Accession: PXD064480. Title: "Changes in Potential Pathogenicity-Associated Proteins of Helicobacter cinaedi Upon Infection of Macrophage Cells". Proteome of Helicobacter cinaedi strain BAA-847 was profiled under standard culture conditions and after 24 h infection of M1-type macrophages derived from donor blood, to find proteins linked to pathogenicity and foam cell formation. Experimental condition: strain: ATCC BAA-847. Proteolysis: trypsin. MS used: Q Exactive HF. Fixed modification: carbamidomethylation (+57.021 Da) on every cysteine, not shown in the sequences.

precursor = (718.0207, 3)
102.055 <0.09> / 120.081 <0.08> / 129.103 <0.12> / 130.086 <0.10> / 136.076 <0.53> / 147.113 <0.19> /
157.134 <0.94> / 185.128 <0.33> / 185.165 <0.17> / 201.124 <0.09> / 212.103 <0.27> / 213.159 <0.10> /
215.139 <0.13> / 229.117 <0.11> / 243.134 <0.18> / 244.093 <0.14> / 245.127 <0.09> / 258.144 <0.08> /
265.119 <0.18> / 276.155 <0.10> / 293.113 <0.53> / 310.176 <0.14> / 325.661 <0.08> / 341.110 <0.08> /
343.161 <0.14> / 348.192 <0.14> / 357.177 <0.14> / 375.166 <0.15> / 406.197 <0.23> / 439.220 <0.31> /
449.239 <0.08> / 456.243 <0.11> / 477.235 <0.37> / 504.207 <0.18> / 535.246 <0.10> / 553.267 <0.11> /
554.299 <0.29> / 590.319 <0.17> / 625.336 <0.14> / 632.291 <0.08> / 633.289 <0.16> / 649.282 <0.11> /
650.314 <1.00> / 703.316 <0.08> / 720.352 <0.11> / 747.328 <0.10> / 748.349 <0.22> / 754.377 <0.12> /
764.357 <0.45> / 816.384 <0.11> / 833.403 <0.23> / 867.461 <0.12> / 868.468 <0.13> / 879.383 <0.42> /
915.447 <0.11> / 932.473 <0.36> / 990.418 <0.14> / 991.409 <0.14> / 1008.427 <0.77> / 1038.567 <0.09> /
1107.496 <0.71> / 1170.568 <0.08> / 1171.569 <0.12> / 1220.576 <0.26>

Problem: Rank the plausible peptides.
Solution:
#1 AIYEIENVLVEDNPNYEK - confident

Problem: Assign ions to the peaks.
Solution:
ion	m/z
immonium E	102.06
y1-H2O	129.10
y1-NH3	130.09
immonium Y	136.08
y1	147.11
a2	157.13
b2	185.13
int VL-CO	185.17
int VE-CO	201.12
int NP	212.10
int VL	213.16
int EI-CO	215.14
int VE	229.12
int EI	243.13
int EN	244.09
y2-H2O	258.14
int YE-CO	265.12
y2	276.16
int YE	293.11
y5^2	325.66
int ENV	343.16
b3	348.19
int IEN	357.18
int PNY	375.17
int IYE	406.20
y3	439.22
a4	449.24
int IENV	456.24
b4	477.24
int PNYE	504.21
y4-H2O	535.25
y4	553.27
b5	590.32
y5-NH3	633.29
y5	650.31
y6-NH3	747.33
y6	764.36
b7-NH3	816.38
b7	833.40
y7	879.38
b8-NH3	915.45
b8	932.47
y8-H2O	990.42
y8-NH3	991.41
y8	1008.43
y9	1107.50
y10	1220.58
Probably co-isolated: HTLTLAGNSSMGILEAPFYK [z=3] - y2 310.18, y4 554.30, y5 625.34, y6 754.38, y7 867.46